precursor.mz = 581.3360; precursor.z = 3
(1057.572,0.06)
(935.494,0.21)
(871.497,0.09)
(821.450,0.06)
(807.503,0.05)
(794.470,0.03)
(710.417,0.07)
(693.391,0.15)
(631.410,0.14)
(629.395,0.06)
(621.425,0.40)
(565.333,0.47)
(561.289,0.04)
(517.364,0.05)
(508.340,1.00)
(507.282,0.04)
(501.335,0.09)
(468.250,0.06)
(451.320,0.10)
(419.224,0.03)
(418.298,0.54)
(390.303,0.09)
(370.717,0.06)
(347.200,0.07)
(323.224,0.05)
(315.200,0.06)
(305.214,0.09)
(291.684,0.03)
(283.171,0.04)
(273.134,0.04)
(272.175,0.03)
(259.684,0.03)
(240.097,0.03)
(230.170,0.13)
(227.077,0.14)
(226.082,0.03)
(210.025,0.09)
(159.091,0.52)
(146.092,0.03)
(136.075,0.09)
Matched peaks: y1 +K(tmtpro) 451.32 | y2 +G 508.34 | y3 +I 621.43 | y4 +W 807.50 | b1 +(tmtpro)-L 418.30 | b2 +M(ox) 565.33 | b3 +Q 693.39 | b4 +Q 821.45 | b5 +N 935.49 | b2-CH4SO 501.34 | b3-CH4SO 629.40 | b6-CH4SO 1057.57 | a1 390.30 | prec 2+ 871.50 | immonium W 159.09 | intact tag 305.21
Possible sequences: {"(tmtpro)-LM(ox)QQNWIGK(tmtpro)": "99%"}
Modifications: a TMTpro tag on the N-terminus, oxidation on M2 and a TMTpro tag on K9; Bonds covered: 8 of 8; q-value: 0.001; Measured neutral mass: 1740.986 Da

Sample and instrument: The enzyme used for digestion was trypsin. The instrument was Orbitrap Exploris 480. Where isotope peaks gave a fragment's charge, it was converted to its singly charged m/z.